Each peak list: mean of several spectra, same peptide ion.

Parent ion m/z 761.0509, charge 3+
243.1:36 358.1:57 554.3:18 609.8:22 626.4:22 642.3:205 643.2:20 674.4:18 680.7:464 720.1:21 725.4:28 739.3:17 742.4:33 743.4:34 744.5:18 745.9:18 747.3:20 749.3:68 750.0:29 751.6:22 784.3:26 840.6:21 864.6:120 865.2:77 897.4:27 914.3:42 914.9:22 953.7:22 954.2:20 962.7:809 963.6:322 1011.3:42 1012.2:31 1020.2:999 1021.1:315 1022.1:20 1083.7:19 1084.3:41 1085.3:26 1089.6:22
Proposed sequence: LEDPVC[Carbamidomethyl]ENEILETLHAIASK
P(correct): 0.99
Modifications: carbamidomethylation on C6
Formula: C98H161N25O35S
Monoisotopic mass: 2280.1308 Da
Backbone bonds with an ion: 8 of 19
Annotation: {"243.1": "b2", "358.1": "b3", "554.3": "b5", "609.8": "y16+++", "626.4": "y6", "642.3": "y17+++", "680.7": "y18+++", "720.1": "y13++", "784.3": "y14++", "840.6": "y8", "864.6": "y15++", "914.3": "y16++", "962.7": "y17++", "1020.2": "y18++"}

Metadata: Sample origin: Rattus norvegicus. Fragmentation by CID. Fragment tolerance: 0.5 m/z.